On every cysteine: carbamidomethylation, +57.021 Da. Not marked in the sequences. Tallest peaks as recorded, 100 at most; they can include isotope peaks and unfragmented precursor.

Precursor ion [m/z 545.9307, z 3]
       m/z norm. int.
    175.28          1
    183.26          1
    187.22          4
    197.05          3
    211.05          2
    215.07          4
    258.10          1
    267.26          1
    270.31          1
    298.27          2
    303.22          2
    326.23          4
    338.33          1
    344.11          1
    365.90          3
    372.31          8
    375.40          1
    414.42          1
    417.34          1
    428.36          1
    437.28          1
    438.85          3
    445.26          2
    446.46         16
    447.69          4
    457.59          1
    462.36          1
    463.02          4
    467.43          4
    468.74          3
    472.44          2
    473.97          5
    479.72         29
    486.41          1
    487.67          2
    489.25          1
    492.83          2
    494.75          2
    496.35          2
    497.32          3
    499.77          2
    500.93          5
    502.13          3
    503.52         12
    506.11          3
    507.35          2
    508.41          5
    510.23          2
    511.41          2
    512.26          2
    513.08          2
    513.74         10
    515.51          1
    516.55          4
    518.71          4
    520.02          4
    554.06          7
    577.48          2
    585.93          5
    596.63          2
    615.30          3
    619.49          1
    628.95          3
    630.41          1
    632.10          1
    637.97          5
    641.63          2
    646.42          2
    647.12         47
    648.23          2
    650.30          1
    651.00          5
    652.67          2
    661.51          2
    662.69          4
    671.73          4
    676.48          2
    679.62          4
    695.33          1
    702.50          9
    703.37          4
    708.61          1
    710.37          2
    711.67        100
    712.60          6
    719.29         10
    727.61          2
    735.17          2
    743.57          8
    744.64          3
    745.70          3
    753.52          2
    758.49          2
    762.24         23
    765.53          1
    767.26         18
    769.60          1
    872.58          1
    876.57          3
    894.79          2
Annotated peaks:
303.22	y2 +KR
446.46	y7++
503.52	y8++ +N
647.12	y10++ +WT
711.67	y11++ +E
762.24	y12++ +T
215.07	b2 +LT
702.50	y11-H2O++
187.22	a2
ID: LTEWTNPNTM[+15.9949]EKR (45%); or LTEWTNP[+15.9949]NTMEKR (25%)
Observed mass: 1634.770 Da

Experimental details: The origin of the sample is Gallus gallus. Digest: trypsin. MS instrument: LTQ Orbitrap Velos. MS2 resolution: low (0.5 m/z tolerance).